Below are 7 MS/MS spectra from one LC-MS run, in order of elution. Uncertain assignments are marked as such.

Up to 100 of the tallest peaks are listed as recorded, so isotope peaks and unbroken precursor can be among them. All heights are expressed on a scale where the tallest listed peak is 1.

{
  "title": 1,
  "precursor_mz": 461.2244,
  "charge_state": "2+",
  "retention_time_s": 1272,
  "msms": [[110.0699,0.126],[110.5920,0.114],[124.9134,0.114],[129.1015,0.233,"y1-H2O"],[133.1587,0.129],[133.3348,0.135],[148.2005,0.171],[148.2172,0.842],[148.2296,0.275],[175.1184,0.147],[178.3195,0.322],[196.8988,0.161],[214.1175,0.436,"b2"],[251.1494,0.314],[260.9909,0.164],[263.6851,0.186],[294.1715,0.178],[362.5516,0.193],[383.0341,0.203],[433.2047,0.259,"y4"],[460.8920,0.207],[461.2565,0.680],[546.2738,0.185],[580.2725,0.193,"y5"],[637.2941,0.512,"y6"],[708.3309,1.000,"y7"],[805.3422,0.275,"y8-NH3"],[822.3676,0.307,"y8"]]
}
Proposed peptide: VNAGFGNDK, 0.99
Modifications: none | Calculated mass: 920.4352 Da | Bonds covered: 5 of 8 | Neutral mass: 920.434 Da | Residues the ladder does not order: G6-K9

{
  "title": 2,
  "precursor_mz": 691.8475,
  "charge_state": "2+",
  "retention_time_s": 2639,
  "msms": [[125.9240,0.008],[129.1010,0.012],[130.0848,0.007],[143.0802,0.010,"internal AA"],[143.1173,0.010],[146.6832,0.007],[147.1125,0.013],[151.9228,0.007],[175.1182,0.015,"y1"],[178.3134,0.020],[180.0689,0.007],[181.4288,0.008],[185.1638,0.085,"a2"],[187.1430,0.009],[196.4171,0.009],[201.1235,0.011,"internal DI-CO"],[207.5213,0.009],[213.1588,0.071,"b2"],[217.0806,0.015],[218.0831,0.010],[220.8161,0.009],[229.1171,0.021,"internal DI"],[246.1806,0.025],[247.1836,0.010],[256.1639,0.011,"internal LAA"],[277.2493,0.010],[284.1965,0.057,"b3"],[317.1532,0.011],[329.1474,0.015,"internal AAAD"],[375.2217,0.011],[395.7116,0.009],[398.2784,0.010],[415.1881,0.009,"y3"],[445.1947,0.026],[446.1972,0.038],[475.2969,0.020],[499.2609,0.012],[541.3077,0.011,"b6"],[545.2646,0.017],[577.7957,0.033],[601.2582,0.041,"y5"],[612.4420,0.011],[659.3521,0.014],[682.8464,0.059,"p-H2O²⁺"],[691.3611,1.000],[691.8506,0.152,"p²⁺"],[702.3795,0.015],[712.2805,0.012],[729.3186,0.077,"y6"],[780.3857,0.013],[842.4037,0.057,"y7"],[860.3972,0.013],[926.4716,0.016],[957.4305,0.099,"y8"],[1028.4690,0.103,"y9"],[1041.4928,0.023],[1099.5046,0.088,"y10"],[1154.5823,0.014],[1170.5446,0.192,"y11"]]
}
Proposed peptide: VLAAADIQADE[-18.0106]ER, 0.35 or VLAAADIQADEE[-18.0106]R, 0.35 or VLAAADIQAD[-18.0106]EER, 0.15
Neutral mass: 1381.680 Da

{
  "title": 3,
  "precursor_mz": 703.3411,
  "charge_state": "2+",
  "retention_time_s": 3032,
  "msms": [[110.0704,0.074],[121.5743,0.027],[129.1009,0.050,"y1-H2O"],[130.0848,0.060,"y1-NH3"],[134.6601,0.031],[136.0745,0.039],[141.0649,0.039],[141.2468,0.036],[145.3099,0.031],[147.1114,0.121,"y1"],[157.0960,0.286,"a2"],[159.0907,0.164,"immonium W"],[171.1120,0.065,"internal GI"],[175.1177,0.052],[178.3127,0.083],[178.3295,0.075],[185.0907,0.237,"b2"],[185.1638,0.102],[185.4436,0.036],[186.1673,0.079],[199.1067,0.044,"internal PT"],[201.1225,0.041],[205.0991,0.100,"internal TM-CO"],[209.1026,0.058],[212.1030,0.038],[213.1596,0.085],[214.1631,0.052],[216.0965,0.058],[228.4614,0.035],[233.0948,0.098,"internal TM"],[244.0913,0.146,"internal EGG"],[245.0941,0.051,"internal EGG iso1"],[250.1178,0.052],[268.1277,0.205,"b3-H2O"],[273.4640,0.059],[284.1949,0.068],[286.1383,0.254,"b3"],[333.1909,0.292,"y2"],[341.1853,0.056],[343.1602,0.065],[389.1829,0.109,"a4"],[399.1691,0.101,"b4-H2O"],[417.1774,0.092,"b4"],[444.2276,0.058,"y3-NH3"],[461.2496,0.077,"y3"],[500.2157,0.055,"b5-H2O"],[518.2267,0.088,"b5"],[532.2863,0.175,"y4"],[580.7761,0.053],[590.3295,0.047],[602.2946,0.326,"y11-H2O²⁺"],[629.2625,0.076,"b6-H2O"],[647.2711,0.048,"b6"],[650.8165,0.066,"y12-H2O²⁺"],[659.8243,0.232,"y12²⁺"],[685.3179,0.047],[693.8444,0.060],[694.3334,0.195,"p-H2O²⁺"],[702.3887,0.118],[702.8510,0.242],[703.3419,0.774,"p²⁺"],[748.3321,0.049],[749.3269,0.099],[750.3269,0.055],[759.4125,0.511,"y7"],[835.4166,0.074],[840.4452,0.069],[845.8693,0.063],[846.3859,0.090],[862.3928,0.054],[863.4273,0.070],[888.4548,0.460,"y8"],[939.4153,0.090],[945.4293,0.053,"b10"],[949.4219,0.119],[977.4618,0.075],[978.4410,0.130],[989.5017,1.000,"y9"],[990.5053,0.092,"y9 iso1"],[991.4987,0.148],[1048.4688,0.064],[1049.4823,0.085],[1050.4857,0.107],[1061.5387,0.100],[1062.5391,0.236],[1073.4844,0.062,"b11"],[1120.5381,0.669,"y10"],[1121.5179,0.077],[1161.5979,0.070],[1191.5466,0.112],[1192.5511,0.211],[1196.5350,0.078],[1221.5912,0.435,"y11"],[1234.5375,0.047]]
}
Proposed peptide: SPTMTEGGIAQWK, 0.99
Modifications: none | Calculated mass: 1404.6708 Da | Bonds covered: 10 of 12 | Neutral mass: 1404.668 Da | Residues the ladder does not order: G7-I9

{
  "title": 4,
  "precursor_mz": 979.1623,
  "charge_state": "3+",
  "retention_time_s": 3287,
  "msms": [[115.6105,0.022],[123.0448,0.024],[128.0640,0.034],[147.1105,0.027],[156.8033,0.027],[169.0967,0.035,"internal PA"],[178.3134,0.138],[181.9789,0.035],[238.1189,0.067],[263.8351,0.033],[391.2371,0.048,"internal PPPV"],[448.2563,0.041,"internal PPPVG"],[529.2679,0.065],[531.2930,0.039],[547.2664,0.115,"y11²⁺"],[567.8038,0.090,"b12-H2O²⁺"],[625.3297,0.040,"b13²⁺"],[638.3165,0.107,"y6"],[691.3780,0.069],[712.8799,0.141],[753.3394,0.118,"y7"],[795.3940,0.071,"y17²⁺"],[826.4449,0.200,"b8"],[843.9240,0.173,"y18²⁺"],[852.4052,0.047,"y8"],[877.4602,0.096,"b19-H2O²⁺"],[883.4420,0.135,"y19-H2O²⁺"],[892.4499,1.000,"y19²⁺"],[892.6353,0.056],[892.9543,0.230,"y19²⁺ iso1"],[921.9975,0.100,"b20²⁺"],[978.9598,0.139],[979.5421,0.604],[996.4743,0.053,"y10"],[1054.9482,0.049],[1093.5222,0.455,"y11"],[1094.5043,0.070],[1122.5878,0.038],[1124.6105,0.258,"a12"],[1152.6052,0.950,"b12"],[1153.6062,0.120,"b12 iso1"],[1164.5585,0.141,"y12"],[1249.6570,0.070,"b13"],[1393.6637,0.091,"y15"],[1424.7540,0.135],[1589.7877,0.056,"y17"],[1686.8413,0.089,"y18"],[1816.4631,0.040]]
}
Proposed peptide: RSPSTPVTPASAPPPVGTAAPGSVDGFTGEK, 0.90
Modifications: none | Calculated mass: 2934.4723 Da | Bonds covered: 11 of 30 | Neutral mass: 2934.465 Da | Residues the ladder does not order: R1-T8, P9-A12, P15-V16, G17-A19, G22-S23, G26-K31

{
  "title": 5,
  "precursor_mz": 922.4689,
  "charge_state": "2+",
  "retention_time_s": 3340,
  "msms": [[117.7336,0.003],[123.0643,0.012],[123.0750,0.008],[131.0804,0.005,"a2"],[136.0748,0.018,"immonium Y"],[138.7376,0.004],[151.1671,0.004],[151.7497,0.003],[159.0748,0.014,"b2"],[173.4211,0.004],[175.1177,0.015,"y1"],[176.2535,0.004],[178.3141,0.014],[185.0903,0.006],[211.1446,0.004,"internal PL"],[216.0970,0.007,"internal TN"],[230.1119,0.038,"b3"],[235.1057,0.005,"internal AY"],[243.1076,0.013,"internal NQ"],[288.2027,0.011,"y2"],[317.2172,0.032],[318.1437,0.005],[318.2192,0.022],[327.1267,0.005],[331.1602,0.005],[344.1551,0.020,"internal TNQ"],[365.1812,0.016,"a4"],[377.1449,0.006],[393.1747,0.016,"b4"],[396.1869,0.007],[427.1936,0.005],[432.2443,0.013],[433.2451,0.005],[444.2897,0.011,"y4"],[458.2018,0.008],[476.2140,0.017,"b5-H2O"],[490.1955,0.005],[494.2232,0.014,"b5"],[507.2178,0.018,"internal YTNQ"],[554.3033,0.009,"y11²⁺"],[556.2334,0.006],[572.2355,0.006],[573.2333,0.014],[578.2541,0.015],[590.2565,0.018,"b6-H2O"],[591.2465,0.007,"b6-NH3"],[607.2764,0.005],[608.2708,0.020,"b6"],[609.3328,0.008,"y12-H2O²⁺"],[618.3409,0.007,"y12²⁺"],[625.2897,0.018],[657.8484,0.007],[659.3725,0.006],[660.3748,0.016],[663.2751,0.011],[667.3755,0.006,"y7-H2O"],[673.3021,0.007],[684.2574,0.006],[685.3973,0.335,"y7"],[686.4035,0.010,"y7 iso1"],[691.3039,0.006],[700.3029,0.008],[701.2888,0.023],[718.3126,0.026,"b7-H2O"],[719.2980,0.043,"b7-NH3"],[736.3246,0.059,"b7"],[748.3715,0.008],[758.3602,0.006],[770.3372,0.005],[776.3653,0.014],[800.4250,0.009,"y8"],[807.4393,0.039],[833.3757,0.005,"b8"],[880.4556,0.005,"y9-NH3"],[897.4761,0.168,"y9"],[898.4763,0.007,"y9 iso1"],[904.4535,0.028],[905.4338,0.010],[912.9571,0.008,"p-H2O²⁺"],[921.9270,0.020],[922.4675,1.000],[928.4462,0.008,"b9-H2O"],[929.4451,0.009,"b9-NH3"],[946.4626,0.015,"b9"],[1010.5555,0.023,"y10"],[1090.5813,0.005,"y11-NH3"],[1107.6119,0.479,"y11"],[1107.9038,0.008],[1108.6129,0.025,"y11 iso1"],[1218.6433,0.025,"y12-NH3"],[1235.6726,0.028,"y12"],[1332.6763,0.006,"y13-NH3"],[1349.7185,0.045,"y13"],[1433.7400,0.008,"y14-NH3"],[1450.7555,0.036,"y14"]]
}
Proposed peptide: SAAYTNQPLPDPGSGVIR via the M+1 peak, 0.99
Modifications: none | Calculated mass: 1841.9272 Da | Bonds covered: 13 of 17 | Neutral mass: 1842.923 Da (M+1 peak) | Residues the ladder does not order: S1-A2, P12-S14, G15-V16

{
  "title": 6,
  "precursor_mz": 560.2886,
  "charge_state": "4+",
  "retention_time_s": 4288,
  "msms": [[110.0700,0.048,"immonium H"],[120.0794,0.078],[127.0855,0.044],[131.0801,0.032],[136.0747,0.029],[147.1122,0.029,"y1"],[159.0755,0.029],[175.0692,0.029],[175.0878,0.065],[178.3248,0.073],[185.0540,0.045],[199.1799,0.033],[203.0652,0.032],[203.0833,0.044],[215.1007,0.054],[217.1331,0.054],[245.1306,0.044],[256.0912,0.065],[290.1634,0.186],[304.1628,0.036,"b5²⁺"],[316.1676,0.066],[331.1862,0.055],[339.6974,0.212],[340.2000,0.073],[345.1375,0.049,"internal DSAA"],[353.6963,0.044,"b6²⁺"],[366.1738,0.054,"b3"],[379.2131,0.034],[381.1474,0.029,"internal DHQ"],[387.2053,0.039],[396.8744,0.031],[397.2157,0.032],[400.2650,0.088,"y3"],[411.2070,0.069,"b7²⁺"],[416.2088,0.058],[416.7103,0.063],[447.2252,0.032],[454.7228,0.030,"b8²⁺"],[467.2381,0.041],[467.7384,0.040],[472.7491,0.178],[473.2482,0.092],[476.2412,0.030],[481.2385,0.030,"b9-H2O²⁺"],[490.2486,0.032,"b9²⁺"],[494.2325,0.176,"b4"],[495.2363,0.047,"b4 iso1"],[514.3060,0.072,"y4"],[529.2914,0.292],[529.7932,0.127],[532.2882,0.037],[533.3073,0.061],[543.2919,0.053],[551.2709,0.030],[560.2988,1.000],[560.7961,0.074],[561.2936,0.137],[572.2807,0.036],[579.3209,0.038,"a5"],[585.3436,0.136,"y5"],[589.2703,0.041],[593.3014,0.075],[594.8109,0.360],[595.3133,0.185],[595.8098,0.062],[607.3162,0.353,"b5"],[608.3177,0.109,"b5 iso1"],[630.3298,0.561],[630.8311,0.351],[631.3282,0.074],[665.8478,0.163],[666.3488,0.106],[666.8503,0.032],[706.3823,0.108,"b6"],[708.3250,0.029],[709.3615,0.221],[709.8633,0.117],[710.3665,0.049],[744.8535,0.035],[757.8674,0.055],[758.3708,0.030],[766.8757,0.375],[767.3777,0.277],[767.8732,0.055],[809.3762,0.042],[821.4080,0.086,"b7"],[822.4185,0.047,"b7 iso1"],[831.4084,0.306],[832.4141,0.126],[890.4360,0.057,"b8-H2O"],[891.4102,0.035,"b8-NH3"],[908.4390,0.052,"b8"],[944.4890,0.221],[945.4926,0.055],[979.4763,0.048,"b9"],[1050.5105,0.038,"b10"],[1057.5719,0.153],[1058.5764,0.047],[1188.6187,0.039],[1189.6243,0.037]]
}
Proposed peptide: LDHQLVDSAAM[+15.9949]LIC[+125.0477]ANPRK via the M+2 peak, 0.99
Modifications: oxidation on M11 and N-ethylmaleimide on C14 | Calculated mass: 2235.1140 Da | Bonds covered: 12 of 18 | Neutral mass: 2237.125 Da (M+2 peak) | Residues the ladder does not order: L1-H3, M11-C14, P17-R18

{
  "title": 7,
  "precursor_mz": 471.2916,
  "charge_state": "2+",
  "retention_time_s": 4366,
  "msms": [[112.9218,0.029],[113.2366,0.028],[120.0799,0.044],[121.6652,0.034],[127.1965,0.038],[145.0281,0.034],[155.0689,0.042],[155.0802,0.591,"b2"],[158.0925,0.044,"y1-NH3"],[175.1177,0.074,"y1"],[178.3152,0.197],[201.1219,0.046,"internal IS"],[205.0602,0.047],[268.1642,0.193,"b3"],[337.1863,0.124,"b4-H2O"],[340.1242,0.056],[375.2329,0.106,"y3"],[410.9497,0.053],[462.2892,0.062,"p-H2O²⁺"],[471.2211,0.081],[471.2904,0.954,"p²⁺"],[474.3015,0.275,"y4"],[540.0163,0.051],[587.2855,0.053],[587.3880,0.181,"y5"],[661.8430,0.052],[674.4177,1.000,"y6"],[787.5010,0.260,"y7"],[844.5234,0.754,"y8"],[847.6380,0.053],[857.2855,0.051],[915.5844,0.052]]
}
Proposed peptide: PGISIVSIR, 0.99
Modifications: none | Calculated mass: 940.5706 Da | Bonds covered: 7 of 8 | Neutral mass: 940.569 Da | Residues the ladder does not order: S7-I8

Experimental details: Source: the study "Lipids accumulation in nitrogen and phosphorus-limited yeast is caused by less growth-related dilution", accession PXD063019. Organisms in this study: Yarrowia lipolytica and Rhodotorula toruloides. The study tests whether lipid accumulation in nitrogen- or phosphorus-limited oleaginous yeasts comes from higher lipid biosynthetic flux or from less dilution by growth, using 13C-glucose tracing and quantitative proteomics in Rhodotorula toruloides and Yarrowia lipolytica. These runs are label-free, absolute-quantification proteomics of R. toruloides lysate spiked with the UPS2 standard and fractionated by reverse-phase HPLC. Conditions of this sample: strain: IFO0880; material: cells; method: label-free data-dependent acquisition, Orbitrap Fusion Lumos. Cleaved with trypsin. Acquired with HCD fragmentation.